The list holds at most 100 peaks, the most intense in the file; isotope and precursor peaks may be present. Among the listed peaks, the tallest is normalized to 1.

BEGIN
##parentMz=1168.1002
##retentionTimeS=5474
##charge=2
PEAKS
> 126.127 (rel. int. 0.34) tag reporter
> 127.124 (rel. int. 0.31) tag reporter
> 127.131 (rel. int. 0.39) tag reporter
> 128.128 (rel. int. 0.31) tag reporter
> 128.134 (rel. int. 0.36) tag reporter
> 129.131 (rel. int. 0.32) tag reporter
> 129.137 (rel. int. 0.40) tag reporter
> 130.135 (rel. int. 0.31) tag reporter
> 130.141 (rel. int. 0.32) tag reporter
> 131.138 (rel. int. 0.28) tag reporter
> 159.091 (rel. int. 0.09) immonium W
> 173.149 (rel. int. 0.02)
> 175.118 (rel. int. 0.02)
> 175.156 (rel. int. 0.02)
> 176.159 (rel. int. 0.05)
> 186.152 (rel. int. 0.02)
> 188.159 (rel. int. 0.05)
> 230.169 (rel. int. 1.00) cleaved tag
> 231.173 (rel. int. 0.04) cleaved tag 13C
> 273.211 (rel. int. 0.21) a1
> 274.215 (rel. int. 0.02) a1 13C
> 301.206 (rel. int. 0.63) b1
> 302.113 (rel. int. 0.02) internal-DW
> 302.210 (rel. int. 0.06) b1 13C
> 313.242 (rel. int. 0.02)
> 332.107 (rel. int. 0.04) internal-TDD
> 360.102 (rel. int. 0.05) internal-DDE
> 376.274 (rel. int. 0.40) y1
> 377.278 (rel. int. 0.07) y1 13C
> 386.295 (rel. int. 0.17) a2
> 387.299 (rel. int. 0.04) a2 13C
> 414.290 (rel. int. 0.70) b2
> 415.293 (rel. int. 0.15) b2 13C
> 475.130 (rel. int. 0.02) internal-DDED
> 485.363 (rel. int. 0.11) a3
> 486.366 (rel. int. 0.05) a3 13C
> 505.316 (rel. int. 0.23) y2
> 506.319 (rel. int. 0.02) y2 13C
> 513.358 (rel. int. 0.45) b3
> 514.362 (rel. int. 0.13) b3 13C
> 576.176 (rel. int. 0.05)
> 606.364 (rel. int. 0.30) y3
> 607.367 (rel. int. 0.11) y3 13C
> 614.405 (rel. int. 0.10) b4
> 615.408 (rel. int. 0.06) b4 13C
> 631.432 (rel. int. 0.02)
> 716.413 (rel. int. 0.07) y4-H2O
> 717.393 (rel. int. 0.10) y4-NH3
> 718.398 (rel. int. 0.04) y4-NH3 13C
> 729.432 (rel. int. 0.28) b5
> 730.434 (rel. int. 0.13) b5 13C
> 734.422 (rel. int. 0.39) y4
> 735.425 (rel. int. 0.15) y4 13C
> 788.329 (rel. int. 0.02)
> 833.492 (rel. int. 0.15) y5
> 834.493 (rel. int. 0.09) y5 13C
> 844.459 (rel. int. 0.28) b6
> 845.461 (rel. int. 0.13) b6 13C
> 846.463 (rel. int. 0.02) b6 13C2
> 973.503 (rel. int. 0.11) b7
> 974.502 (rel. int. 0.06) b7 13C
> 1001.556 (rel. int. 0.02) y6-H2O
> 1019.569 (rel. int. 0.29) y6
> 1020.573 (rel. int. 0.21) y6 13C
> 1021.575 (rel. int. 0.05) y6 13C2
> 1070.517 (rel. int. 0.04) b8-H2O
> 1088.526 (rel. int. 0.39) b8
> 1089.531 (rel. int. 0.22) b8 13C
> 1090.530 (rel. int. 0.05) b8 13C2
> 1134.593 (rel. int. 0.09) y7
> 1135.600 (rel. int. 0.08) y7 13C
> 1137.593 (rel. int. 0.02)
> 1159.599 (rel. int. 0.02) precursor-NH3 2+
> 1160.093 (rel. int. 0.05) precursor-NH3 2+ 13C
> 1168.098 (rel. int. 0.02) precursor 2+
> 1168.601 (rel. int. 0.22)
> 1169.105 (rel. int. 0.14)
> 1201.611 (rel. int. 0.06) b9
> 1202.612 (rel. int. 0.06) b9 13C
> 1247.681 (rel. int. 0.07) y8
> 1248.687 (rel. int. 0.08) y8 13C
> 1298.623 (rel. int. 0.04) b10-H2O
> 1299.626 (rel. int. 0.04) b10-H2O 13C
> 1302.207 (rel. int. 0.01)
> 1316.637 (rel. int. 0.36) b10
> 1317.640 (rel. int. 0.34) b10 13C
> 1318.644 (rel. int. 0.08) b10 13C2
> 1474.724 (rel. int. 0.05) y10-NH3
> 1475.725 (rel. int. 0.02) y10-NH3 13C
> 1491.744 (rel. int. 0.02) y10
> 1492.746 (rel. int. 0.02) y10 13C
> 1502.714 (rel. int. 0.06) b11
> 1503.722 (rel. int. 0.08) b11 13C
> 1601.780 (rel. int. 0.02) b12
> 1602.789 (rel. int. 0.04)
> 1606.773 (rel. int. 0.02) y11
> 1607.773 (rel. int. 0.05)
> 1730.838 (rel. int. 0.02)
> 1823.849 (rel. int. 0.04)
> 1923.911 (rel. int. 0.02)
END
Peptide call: (+229.16)-ALVTDDEDIDWVQTEK(+229.16) (confidence 0.99)
Modifications: a TMT 6/10/11-plex tag on the N-terminus and a TMT 6/10/11-plex tag on K16
Calculated mass: 2334.1997 Da
Matched intensity: 94%
Bond coverage: 15 of 15
Protein's organism: Drosophila melanogaster
Precursor neutral mass: 2334.186 Da
Stretches of unproven order: none

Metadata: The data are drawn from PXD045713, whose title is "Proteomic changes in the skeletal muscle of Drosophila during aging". The sample material stems from Drosophila melanogaster. Conditions of this sample: run type: fraction series; strain: w1118; material: thorax (skeletal muscle), male; mixed conditions: age 1 week and 8 weeks; fraction: 4. The proteins underwent trypsin digestion. Spectra were acquired by HCD fragmentation; the instrument was Orbitrap Fusion.